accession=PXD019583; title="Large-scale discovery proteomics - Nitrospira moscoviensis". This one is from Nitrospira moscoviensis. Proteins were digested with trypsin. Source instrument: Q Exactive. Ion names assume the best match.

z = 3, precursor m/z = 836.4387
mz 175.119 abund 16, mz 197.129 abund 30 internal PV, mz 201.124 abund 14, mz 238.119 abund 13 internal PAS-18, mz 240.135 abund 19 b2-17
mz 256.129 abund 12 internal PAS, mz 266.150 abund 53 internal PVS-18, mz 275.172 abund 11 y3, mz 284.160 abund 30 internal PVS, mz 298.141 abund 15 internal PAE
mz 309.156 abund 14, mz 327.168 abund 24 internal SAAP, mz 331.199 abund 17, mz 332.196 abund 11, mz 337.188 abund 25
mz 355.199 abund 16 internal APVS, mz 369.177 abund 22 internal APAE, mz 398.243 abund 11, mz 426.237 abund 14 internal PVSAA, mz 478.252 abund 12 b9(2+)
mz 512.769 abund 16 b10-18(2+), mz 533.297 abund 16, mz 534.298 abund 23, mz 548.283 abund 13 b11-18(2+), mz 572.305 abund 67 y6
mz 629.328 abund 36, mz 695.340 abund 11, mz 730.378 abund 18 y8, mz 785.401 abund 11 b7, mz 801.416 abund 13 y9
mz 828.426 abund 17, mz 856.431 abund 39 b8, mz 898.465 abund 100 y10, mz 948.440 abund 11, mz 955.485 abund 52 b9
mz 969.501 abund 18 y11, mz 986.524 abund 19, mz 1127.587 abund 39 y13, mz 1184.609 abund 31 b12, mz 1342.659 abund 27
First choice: K[Carbamidomethyl]AWVDAGAVSAAPVSAAPASAPAEAGK
Assignment confidence: less likely, 25%
Alternative assignments: [Carbamidomethyl]-KAWVDAGAVSAAPVSAAPASAPAEAGK (less likely, 10%); another sequence or form (more likely than not, 65%)
Neutral mass: 2506.294 Da